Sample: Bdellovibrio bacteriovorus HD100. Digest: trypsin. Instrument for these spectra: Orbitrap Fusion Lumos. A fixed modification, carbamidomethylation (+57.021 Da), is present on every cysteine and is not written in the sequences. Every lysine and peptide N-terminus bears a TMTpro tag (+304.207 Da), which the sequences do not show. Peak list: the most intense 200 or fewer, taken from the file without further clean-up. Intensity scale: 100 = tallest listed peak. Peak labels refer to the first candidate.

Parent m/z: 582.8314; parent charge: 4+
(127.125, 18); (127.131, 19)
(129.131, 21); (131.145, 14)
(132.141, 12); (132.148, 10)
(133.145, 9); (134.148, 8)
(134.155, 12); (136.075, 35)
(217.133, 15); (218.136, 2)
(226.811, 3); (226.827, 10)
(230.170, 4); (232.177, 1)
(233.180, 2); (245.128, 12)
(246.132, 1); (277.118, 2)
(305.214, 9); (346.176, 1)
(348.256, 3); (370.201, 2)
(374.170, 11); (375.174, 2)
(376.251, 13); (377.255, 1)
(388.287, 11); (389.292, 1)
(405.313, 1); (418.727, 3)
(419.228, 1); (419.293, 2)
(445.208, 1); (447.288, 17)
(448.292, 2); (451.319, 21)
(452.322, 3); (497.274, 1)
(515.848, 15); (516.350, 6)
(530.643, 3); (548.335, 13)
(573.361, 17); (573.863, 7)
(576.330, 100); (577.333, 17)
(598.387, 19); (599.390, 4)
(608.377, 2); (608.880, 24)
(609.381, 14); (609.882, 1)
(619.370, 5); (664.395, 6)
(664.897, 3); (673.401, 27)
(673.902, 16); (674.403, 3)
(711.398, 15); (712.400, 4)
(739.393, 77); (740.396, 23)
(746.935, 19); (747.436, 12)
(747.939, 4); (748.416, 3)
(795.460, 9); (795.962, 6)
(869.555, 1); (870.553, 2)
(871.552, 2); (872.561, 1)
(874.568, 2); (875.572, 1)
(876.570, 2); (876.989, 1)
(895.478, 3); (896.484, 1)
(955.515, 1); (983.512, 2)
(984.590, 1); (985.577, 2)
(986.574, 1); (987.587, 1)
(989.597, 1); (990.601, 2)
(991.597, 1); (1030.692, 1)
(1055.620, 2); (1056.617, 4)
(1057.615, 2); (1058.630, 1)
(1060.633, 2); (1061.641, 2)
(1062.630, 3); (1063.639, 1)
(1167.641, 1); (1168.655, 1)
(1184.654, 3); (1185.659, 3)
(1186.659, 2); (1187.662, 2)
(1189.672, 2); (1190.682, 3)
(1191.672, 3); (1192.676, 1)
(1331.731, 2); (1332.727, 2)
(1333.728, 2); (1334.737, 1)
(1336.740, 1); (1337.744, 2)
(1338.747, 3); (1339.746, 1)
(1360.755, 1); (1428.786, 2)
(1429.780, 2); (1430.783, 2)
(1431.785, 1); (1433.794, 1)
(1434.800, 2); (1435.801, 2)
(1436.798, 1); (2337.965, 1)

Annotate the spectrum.
y1+ at 451.319; y2+ at 598.387; y3+ at 1030.692; y3++ at 515.848; y4++ at 573.361; y5++ at 608.880; y6++ at 673.401; y7++ at 746.935; y8++ at 795.460; y8+++ at 530.643; y9++ at 876.989; b1+ at 376.251; b2+ at 447.288; b3+ at 576.330; b4+ at 739.393; b6+ at 983.512; y6-H2O++ at 664.395; a1+ at 348.256; a2+ at 419.293; a3+ at 548.335; a4+ at 711.398; a6+ at 955.515; int. PF-CO at 217.133; int. PF at 245.128; int. FE at 277.118; int. PFE at 374.170; int. PFEA at 445.208; int. ADK at 619.370; int. EADK at 748.416; Imm-Y at 136.075; intact tag at 305.214; reporter ion at 127.125; reporter ion at 127.131; reporter ion at 129.131; reporter ion at 131.145; reporter ion at 132.141; reporter ion at 132.148; reporter ion at 133.145; reporter ion at 134.148; reporter ion at 134.155; int. PF-CO iso1 at 218.136; int. PF iso1 at 246.132; int. PFE iso1 at 375.174; b1+ iso1 at 377.255; b2+ iso1 at 448.292; y1+ iso1 at 452.322; y3++ iso1 at 516.350; y4++ iso1 at 573.863; b3+ iso1 at 577.333; y2+ iso1 at 599.390; y5++ iso1 at 609.381; y5++ iso2 at 609.882; y6-H2O++ iso1 at 664.897; y6++ iso1 at 673.902; y6++ iso2 at 674.403; a4+ iso1 at 712.400; b4+ iso1 at 740.396; y7++ iso1 at 747.436; y7++ iso2 at 747.939; y8++ iso1 at 795.962

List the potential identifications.
AAEYPFEADKFK - 0.99

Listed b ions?
b1, b2, b3, b4 and b6.

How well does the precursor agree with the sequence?
The m/z should be 582.8319 in theory, so the error is -0.8 ppm.